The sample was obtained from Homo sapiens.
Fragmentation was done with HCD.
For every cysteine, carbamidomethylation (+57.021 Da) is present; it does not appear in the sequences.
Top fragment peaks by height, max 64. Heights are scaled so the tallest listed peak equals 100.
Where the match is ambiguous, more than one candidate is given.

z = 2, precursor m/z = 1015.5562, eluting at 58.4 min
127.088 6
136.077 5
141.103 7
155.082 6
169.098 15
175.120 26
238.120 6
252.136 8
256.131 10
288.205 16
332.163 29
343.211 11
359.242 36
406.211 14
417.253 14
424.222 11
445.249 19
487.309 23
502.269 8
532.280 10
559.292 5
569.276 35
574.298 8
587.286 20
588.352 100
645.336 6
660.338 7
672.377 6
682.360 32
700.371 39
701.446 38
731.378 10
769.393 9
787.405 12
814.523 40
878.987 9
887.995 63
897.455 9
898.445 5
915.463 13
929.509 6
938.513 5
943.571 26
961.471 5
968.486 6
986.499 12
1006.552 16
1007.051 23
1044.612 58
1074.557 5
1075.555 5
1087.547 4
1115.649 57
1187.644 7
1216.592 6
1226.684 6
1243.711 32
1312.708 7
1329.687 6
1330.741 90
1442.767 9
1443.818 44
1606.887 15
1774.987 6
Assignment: GPTPAYLSQATELITQALR
Reliability: 0.99
Formula: C90H148N24O29
Calculated mass: 2029.0844 Da
Mass error: +6.6 ppm
Source protein: Sorting nexin-15 (SNX15, Q9NRS6)
Residues whose order the peaks leave open: G1-P2, P4-A5, T15-Q16
Fragment annotation:
a2	127.088
immonium Y	136.077
int(PA-CO)	141.103
b2	155.082
int(PA)	169.098
y1	175.120
b3-H2O	238.120
b3	256.131
y2	288.205
int(PAY)	332.163
y3	359.242
b5-H2O	406.211
b5	424.222
int(PAYL)	445.249
int(PAYLS)	532.280
a6	559.292
b6-H2O	569.276
b6	587.286
y5	588.352
int(PAYLSQ)	660.338
a7	672.377
b7-H2O	682.360
b7	700.371
b8-H2O	769.393
b8	787.405
y7	814.523
y16-H2O 2+	878.987
y16 2+	887.995
b9-H2O	897.455
b9	915.463
y17-H2O 2+	929.509
y17 2+	938.513
y8	943.571
b10-H2O	968.486
b10	986.499
parent-H2O 2+	1006.552
parent-NH3 2+	1007.051
y9	1044.612
b11	1087.547
y10	1115.649
b12	1216.592
y11-NH3	1226.684
y11	1243.711
b13	1329.687
y12	1330.741
b14	1442.767
y13	1443.818
y14	1606.887
y16	1774.987